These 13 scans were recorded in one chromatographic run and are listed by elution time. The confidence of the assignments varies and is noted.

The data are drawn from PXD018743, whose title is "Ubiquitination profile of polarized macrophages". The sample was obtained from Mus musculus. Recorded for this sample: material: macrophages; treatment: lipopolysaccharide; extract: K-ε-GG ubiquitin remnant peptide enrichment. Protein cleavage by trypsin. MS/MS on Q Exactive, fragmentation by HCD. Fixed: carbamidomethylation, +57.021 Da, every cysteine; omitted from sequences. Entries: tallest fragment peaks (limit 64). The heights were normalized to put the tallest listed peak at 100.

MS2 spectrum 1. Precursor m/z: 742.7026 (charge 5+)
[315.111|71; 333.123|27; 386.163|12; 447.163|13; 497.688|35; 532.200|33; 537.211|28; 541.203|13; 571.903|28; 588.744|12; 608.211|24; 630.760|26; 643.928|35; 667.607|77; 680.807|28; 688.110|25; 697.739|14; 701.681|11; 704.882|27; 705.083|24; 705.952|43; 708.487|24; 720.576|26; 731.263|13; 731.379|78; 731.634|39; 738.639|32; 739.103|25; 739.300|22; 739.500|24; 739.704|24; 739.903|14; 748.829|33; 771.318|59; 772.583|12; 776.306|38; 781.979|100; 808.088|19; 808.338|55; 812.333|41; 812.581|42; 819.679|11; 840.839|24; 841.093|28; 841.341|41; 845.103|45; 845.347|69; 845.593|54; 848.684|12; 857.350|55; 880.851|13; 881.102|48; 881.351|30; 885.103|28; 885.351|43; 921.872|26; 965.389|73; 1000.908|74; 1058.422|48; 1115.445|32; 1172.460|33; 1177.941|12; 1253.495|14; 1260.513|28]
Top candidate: ATCMCRPGMTSINNN(+0.98)ASEGCHVSCK(+114.04)PHSCDR - leaning, 75% / ATCMCRPGMTSINN(+0.98)NASEGCHVSCK(+114.04)PHSCDR - doubtful, 10%
Species: Mus musculus
Annotation for the leading candidate: b_3-H2O 315.111 | b_3 333.123 | y_6(2+) 386.163 | y_4 537.211 | y_13(3+) 571.903 | int. CMCR 608.211 | y_9(2+) 630.760 | y_15(3+) 643.928 | y_16(3+) 667.607 | y_17(3+) 705.952 | precursor-H2O(5+) 739.103 | precursor-NH3(5+) 739.300 | precursor-NH3(5+) M+1 739.500 | precursor-NH3(5+) M+2 739.704 | precursor-NH3(5+) M+3 739.903 | y_11(2+) 748.829 | y_6 771.318 | y_19(3+) 781.979 | y_20(3+) 819.679 | y_21(3+) 848.684 | y_13(2+) 857.350 | y_14(2+) 921.872 | y_15(2+) 965.389 | y_16(2+) 1000.908 | y_17(2+) 1058.422 | y_18(2+) 1115.445 | y_19(2+) 1172.460 | b_11 1253.495 | y_9 1260.513

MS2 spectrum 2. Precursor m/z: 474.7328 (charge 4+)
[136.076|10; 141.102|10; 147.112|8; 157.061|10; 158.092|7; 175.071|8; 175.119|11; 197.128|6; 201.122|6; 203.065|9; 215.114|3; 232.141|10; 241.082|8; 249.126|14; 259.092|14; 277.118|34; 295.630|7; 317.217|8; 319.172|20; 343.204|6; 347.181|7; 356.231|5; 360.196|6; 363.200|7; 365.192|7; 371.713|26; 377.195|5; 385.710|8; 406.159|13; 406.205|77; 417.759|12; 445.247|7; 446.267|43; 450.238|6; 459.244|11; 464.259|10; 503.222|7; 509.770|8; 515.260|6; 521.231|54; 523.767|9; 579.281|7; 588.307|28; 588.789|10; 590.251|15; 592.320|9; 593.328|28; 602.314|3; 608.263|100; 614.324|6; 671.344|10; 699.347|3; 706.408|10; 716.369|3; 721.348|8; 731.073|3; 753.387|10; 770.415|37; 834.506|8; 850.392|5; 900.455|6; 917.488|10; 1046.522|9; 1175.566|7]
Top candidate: K(+114.04)KENGVFEEISN(+0.98)SSGR - fairly confident, 90%
Error: +0.0 ppm; Backbone bonds with an ion: 12 of 15; Species: Mus musculus
Annotation: int. SS-H2O 157.061 | y_1-NH3 158.092 | int. SS 175.071 | y_1 175.119 | int. IS 201.122 | int. SN(+0.98) 203.065 | y_2-NH3 215.114 | y_2 232.141 | int. EE-H2O 241.082 | int. EE 259.092 | int. FE 277.118 | y_6-H2O(2+) 295.630 | y_3 319.172 | b_6-NH3(2+) 377.195 | b_6(2+) 385.710 | int. FEE 406.159 | y_4 406.205 | b_7-H2O(2+) 450.238 | b_7(2+) 459.244 | y_5-H2O 503.222 | y_5 521.231 | b_8(2+) 523.767 | b_9-H2O(2+) 579.281 | y_6-H2O 590.251 | y_6 608.263 | b_4 614.324 | b_5 671.344 | y_7 721.348 | b_6-NH3 753.387 | b_6 770.415 | y_8 850.392 | b_7-NH3 900.455 | b_7 917.488 | b_8 1046.522 | b_9 1175.566

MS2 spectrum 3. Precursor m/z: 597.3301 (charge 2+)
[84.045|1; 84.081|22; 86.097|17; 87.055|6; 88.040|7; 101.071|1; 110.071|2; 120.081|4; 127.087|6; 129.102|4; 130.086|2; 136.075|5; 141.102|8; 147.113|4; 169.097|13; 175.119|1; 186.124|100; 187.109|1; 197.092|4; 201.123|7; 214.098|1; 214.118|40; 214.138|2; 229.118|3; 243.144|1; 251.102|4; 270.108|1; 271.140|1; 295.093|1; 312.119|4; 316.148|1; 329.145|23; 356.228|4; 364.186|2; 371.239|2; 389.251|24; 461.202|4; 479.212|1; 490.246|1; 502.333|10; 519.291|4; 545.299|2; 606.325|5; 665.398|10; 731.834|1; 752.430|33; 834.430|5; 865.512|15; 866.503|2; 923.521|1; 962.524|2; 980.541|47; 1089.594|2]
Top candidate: NVDISYLK(+114.04)K - confident, 99%
Error: +0.4 ppm; Backbone bonds with an ion: 7 of 8; Species: Mus musculus
Annotation: immonium K-NH3 84.081 | immonium L/I 86.097 | a_1 87.055 | immonium D 88.040 | y_1-H2O 129.102 | y_1-NH3 130.086 | immonium Y 136.075 | y_1 147.113 | a_2 186.124 | b_2-NH3 197.092 | int. IS 201.123 | b_2 214.118 | int. DI 229.118 | int. SY 251.102 | b_3-NH3 312.119 | int. DIS 316.148 | b_3 329.145 | int. LK(+114.04) 356.228 | int. ISY 364.186 | y_2-H2O 371.239 | y_2 389.251 | int. DISY 479.212 | y_3 502.333 | int. YLK(+114.04) 519.291 | int. SYLK(+114.04) 606.325 | y_4 665.398 | y_5 752.430 | y_6 865.512 | y_7-H2O 962.524 | y_7 980.541

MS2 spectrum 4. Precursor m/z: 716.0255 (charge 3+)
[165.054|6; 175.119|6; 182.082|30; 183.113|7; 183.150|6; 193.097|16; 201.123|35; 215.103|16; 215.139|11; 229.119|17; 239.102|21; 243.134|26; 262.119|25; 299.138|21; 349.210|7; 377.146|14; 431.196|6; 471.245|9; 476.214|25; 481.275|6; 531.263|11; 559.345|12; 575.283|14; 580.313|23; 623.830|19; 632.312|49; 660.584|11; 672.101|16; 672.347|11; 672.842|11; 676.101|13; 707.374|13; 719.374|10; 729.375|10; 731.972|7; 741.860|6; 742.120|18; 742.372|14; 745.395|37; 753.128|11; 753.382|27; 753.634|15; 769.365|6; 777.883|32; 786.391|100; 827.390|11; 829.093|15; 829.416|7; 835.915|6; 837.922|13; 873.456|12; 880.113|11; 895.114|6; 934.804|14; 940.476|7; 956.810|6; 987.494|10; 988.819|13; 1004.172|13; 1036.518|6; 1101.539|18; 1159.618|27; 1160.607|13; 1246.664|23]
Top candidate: EVIEIEDASPTK(+114.04)CPITTK selected as M+1 - tentative, 50%
Annotation: a_2 201.123 | b_2 229.119 | y_3 349.210 | b_4 471.245 | y_5 559.345 | y_9(2+) 580.313 | y_10(2+) 623.830 | y_6 719.374 | y_14-NH3(2+) 829.416 | y_14(2+) 837.922 | b_16-H2O(2+) 940.476 | y_9 1159.618 | y_10 1246.664

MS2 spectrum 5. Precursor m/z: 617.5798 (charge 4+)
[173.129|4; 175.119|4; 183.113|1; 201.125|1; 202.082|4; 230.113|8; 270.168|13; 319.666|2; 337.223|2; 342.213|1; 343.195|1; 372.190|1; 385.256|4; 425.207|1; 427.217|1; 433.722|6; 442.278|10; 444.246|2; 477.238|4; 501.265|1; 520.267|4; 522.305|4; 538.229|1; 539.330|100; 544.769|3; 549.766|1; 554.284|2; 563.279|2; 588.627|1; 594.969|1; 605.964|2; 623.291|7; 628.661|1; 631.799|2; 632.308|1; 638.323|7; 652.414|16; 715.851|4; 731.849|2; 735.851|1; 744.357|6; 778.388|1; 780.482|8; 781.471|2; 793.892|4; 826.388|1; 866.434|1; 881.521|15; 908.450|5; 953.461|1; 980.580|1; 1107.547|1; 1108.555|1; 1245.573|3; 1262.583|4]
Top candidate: K(+114.04)TVN(+0.98)GHLDSYEKVTQLPGPIR - fairly confident, 90%
Error: +1.4 ppm; Backbone bonds with an ion: 8 of 20; Species: Mus musculus
Annotation: int. TV-CO 173.129 | y_1 175.119 | int. TV-H2O 183.113 | int. TV 201.125 | int. TQ 230.113 | y_5(2+) 270.168 | int. TQL 343.195 | y_3 385.256 | y_4 442.278 | y_5-NH3 522.305 | y_5 539.330 | b_14(3+) 563.279 | b_15(3+) 605.964 | y_6 652.414 | b_12-NH3(2+) 735.851 | b_12(2+) 744.357 | y_7 780.482 | b_13(2+) 793.892 | y_8 881.521 | b_15(2+) 908.450 | y_9 980.580

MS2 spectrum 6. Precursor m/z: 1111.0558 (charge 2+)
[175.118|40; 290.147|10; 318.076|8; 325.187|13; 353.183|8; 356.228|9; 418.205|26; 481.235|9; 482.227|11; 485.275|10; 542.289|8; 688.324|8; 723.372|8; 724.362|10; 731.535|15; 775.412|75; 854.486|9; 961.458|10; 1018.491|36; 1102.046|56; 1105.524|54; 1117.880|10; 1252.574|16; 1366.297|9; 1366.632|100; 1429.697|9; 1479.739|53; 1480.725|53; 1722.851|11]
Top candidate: QAGLEK(+114.04)INFSGGEPFLQDR selected as M+1 - confident, 99%
Backbone bonds with an ion: 10 of 18; Species: Mus musculus
Annotation: y_1 175.118 | y_2 290.147 | b_4-NH3 353.183 | int. K(+114.04)I 356.228 | y_3 418.205 | b_5-H2O 481.235 | b_5-NH3 482.227 | int. GLEK(+114.04) 542.289 | b_6-H2O 723.372 | b_6-NH3 724.362 | y_6 775.412 | b_7 854.486 | y_8 961.458 | y_9 1018.491 | precursor-NH3(2+) 1102.046 | y_10 1105.524 | y_11 1252.574 | y_12 1366.632 | y_13 1479.739

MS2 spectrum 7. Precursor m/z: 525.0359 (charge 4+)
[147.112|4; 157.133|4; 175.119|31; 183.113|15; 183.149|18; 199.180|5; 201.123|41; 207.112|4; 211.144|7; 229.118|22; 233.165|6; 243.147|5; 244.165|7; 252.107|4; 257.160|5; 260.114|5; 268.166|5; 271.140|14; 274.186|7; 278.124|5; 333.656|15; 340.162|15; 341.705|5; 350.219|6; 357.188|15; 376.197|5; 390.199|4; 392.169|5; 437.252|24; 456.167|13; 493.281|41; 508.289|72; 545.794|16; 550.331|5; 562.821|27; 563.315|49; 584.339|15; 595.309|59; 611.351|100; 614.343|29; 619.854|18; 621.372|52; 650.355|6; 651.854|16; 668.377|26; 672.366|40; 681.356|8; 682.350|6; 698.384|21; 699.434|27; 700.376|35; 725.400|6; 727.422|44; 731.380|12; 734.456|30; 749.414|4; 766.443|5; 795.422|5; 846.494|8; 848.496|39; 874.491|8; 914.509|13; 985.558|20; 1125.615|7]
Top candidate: LDIK(+114.04)NPLGM(+15.99)HNLLAYVR - confident, 99%
Error: -2.7 ppm; Backbone bonds with an ion: 13 of 16; Species: Mus musculus
Annotation: y_1 175.119 | int. PL-CO 183.149 | a_2 201.123 | int. PL 211.144 | b_2 229.118 | int. HN 252.107 | y_2-NH3 257.160 | int. PLG 268.166 | y_2 274.186 | int. K(+114.04)N 357.188 | y_3 437.252 | int. GM(+15.99)HN 456.167 | y_8(2+) 493.281 | y_4 508.289 | y_10-CH4SO(2+) 563.315 | b_4 584.339 | y_10(2+) 595.309 | y_11-CH4SO(2+) 619.854 | y_5 621.372 | y_11(2+) 651.854 | y_12-CH4SO(2+) 668.377 | b_5-NH3 681.356 | b_11(2+) 682.350 | b_5 698.384 | y_12(2+) 700.376 | y_6 734.456 | y_7 848.496 | y_8 985.558 | y_10-CH4SO 1125.615

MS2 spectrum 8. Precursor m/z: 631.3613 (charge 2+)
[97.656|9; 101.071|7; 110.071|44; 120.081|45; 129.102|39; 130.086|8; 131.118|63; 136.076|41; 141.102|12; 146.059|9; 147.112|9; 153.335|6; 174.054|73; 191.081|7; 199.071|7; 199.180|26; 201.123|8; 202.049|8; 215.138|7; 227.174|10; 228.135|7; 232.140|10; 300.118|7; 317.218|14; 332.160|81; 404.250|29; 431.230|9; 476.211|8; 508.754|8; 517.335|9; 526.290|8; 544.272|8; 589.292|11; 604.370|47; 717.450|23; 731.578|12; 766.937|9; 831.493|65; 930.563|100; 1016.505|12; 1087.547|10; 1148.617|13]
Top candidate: IW(+31.99)VNISLSGIK - fairly confident, 90%
Error: +0.2 ppm; Backbone bonds with an ion: 8 of 10; Species: Mus musculus
Annotation: y_1-H2O 129.102 | y_1-NH3 130.086 | y_1 147.112 | int. IS 201.123 | int. NI 228.135 | y_3 317.218 | b_2 332.160 | y_4 404.250 | b_3 431.230 | y_5 517.335 | y_6 604.370 | y_7 717.450 | y_8 831.493 | y_9 930.563

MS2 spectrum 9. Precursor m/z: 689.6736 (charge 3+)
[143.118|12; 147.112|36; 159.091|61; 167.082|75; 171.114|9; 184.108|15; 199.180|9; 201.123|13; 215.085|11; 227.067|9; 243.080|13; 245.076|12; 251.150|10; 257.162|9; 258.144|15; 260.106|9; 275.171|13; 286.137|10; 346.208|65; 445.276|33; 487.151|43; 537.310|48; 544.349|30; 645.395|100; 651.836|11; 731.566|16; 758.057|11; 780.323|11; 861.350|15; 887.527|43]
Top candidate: QMEDFLDNWK(+114.04)TVVAQK selected as M+1 - confident, 99%
Backbone bonds with an ion: 10 of 15; Species: Mus musculus
Annotation: int. VA-CO 143.118 | y_1 147.112 | immonium W 159.091 | int. VA 171.114 | int. TV 201.123 | int. ED-H2O 227.067 | b_2-NH3 243.080 | int. ED 245.076 | y_2-H2O 257.162 | y_2-NH3 258.144 | b_2 260.106 | y_2 275.171 | y_3 346.208 | y_4 445.276 | b_4-NH3 487.151 | y_8(2+) 537.310 | y_5 544.349 | y_6 645.395 | y_10(2+) 651.836 | b_7-H2O 861.350 | y_7 887.527

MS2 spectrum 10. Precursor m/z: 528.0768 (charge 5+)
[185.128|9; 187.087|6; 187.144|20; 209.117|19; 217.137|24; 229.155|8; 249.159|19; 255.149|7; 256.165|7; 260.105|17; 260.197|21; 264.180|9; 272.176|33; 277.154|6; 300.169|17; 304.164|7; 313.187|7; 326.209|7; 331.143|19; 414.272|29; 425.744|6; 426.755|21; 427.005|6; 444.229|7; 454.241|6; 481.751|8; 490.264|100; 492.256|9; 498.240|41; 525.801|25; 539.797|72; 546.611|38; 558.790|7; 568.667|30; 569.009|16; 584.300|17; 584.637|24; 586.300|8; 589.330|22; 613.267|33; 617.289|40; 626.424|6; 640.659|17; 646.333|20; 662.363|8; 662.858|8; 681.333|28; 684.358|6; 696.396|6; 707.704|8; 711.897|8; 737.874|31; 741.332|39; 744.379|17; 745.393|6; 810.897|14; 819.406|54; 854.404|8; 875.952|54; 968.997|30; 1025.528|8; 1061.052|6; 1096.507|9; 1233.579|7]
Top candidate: AAIMQALWLYIKHNQLQDGHER selected as M+1 - confident, 99%
Backbone bonds with an ion: 15 of 21; Species: Mus musculus
Annotation: int. AI 185.128 | int. LY-CO 249.159 | b_3 256.165 | int. MQ 260.105 | int. LW-CO 272.176 | int. LY 277.154 | int. LW 300.169 | y_2 304.164 | int. QAL 313.187 | int. MQA 331.143 | int. AIMQ 444.229 | y_12(3+) 492.256 | y_4 498.240 | y_13(3+) 546.611 | y_14(3+) 584.300 | y_14(3+) M+1 584.637 | b_6 586.300 | y_5 613.267 | y_10(2+) 617.289 | y_15(3+) 646.333 | y_11(2+) 681.333 | y_17(3+) 707.704 | y_12(2+) 737.874 | y_6 741.332 | y_13-NH3(2+) 810.897 | y_13(2+) 819.406 | y_7 854.404 | y_14(2+) 875.952 | y_15(2+) 968.997 | y_16(2+) 1025.528 | y_17(2+) 1061.052 | y_9 1096.507 | y_10 1233.579

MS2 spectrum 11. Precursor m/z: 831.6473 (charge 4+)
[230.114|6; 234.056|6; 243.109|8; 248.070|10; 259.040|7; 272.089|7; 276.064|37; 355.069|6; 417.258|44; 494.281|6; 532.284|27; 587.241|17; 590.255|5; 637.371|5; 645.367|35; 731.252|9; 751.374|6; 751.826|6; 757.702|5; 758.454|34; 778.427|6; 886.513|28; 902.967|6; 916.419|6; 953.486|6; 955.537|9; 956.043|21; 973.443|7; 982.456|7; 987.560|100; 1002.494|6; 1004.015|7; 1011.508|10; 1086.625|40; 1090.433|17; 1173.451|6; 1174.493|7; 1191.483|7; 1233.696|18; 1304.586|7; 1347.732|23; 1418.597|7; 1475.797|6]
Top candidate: N(+0.98)CSGM(+15.99)SSHLVTINTEAEQNFVTQLLDK(+114.04)R - fairly confident, 90%
Error: +1.3 ppm; Backbone bonds with an ion: 15 of 27; Species: Mus musculus
Annotation: int. TQ 230.114 | int. QN 243.109 | a_2 248.070 | b_2-NH3 259.040 | b_2 276.064 | y_2 417.258 | y_7(2+) 494.281 | y_3 532.284 | b_11-H2O(2+) 587.241 | y_4 645.367 | b_14-NH3(2+) 751.826 | y_5 758.454 | y_6 886.513 | y_14(2+) 902.967 | y_15(2+) 953.486 | y_7 987.560 | y_8 1086.625 | b_10 1090.433 | b_11-H2O 1173.451 | b_11 1191.483 | y_9 1233.696 | y_10 1347.732 | b_13 1418.597 | y_11 1475.797

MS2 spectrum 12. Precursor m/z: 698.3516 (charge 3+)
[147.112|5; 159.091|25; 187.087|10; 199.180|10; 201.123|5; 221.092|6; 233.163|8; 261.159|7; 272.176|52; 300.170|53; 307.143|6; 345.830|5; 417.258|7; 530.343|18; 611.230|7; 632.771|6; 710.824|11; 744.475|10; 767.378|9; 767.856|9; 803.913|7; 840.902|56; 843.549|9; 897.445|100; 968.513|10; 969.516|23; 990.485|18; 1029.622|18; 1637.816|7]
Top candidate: IWLFIRPPWSVSGSCCK - confident, 99%
Error: -2.7 ppm; Backbone bonds with an ion: 8 of 16
Annotation: y_1 147.112 | immonium W 159.091 | int. LF-CO 233.163 | int. LF 261.159 | a_2 272.176 | b_2 300.170 | y_2 307.143 | int. FIR 417.258 | int. LFIR 530.343 | y_5 611.230 | y_11(2+) 632.771 | y_12(2+) 710.824 | y_14(2+) 840.902 | y_15(2+) 897.445 | y_16(2+) 990.485

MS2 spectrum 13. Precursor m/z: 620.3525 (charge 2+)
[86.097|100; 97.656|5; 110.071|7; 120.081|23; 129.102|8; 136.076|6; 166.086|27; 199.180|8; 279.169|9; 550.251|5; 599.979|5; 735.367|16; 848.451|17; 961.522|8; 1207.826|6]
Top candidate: YKDTNLLILF - fairly confident, 90%
Error: -0.5 ppm; Backbone bonds with an ion: 4 of 9; Species: Mus musculus
Annotation: immonium L/I 86.097 | immonium F 120.081 | immonium Y 136.076 | y_1 166.086 | y_2 279.169 | b_6 735.367 | b_7 848.451 | b_8 961.522